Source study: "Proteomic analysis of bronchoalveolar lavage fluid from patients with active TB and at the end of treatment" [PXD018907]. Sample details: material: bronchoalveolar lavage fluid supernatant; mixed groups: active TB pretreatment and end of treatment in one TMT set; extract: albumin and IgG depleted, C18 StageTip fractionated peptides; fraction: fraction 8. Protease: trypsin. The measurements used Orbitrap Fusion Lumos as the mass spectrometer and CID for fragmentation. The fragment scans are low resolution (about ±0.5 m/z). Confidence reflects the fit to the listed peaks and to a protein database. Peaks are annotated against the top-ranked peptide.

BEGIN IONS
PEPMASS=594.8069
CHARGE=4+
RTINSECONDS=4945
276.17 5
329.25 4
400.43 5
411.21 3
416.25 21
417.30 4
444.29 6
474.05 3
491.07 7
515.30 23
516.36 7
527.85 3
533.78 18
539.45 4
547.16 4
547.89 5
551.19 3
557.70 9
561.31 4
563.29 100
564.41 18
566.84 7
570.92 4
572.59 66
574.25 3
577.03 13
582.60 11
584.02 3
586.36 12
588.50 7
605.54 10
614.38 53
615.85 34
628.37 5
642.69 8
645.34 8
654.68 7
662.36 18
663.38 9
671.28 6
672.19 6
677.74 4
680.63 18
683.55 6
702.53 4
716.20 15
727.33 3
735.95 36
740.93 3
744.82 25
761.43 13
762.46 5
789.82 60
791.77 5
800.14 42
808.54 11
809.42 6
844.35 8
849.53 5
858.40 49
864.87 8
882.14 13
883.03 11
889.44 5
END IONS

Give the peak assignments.
416.25: y4+; 563.29: y5+ +F; 662.36: y6+ +V; 615.85: y10++; 680.63: y11++ +E; 744.82: y12++ +Q; 808.54: y13++ +Q; 882.14: y14++ +F; 444.29: b2+ +[+229.1629]-VD; 515.30: b3+ +A; 614.38: b4+ +V; 761.43: b5+ +F; 889.44: b6+ +Q; 642.69: b9++ +QEH; 716.20: b10++ +F; 789.82: b11++ +F; 858.40: b12++ +H; 572.59: b12+++; 605.54: b13+++ +V; 586.36: a4+; 417.30: y4+ 13C; 516.36: b3+ 13C; 564.41: y5+ 13C; 663.38: y6+ 13C; 762.46: b5+ 13C

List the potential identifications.
1. [+229.1629]-VDAVFQQEHFFHVFSGPR (confidence 0.99)